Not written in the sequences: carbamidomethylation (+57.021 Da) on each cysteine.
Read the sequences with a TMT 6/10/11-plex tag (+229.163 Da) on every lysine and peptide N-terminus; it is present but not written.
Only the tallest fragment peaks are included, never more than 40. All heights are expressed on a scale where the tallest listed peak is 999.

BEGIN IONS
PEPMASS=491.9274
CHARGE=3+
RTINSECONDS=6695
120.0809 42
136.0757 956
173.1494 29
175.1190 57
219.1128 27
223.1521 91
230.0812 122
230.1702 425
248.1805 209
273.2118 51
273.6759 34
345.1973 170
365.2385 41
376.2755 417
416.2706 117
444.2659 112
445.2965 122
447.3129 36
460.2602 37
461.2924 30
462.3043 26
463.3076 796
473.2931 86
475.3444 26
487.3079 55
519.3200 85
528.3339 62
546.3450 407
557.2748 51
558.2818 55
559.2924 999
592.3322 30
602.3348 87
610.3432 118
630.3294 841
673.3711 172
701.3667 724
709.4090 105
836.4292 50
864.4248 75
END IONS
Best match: DVDAAYM[+15.9949]SK, probability 99%
Mods: oxidation on M7
Chemical formula: C58[13C]8H106N12[15N]2O21S
Theoretical neutral mass: 1472.7587 Da
Matched intensity: 85%
Backbone bonds with an ion: 8 of 8
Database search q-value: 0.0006
From protein: Keratin, type II cytoskeletal 7 (KRT7, P08729)
Residues: 200-208
Organism: Homo sapiens
Order not fixed by the main ion series: none
Peak assignments: 136.0757 is immonium Y, 223.1521 is y2-H2O^2, 230.1702 is cleaved tag, 345.1973 is b1, 376.2755 is y1, 416.2706 is a2, 444.2659 is b2, 445.2965 is y2-H2O, 463.3076 is y2, 546.3450 is y3-CH4SO, 559.2924 is b3, 592.3322 is y3-H2O, 602.3348 is a4, 610.3432 is y3, 630.3294 is b4, 673.3711 is a5, 701.3667 is b5, 709.4090 is y4-CH4SO, 836.4292 is a6, 864.4248 is b6

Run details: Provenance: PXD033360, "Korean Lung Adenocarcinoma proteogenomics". The biological material was derived from Homo sapiens. Sample details: material: lung tissue; clinical group: never-smoker lung adenocarcinoma without EGFR or ALK alteration; extract: tryptic peptides, high-pH reversed-phase fraction, global proteome; fraction: 15. The digestion used trypsin. Mass spectrometer Q Exactive, fragmentation HCD.